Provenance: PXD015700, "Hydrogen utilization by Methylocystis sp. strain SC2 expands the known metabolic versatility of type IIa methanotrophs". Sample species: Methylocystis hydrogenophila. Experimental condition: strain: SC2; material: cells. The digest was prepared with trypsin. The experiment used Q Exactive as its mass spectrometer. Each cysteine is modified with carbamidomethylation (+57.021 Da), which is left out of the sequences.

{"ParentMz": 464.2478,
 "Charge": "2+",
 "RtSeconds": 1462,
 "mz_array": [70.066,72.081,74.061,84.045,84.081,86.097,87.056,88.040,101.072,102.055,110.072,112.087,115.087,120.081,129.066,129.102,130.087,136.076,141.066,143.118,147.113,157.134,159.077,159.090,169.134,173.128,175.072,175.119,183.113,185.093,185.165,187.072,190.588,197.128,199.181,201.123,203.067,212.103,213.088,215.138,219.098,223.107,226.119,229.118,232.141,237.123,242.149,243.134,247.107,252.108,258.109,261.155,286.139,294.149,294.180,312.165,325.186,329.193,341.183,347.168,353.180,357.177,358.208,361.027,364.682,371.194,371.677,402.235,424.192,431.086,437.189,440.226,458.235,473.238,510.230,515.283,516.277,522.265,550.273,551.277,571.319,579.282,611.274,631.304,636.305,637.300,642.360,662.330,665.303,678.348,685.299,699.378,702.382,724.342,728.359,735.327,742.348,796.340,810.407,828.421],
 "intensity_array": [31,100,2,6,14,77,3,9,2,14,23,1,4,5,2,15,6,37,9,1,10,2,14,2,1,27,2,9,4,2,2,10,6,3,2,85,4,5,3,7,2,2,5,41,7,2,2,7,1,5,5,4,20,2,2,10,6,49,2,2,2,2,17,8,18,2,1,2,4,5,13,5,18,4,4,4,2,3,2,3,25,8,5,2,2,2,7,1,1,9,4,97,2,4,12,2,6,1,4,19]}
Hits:
1) VEGALEPGR - 99%
PTMs: none
Monoisotopic mass: 926.4821 Da
Explained intensity: 64%
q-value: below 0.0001
Labelled peaks: 70.07 -> imm P | 72.08 -> imm V | 84.05 -> imm E-H2O | 86.10 -> imm L/I | 101.07 -> internal-GA-CO | 102.06 -> imm E | 112.09 -> imm R-NH3 | 129.07 -> internal-GA | 159.08 -> internal-EG-CO | 175.12 -> y1 | 187.07 -> internal-EG | 201.12 -> a2 | 215.14 -> internal-LE-CO | 229.12 -> b2 | 232.14 -> y2 | 242.15 -> internal-GAL | 243.13 -> internal-LE | 258.11 -> internal-EGA | 286.14 -> b3 | 312.17 -> y3-NH3 | 329.19 -> y3 | 357.18 -> b4 | 371.19 -> internal-EGAL | 440.23 -> y4-H2O | 458.24 -> y4 | 571.32 -> y5 | 642.36 -> y6 | 678.35 -> b7-H2O | 699.38 -> y7 | 810.41 -> y8-H2O | 828.42 -> y8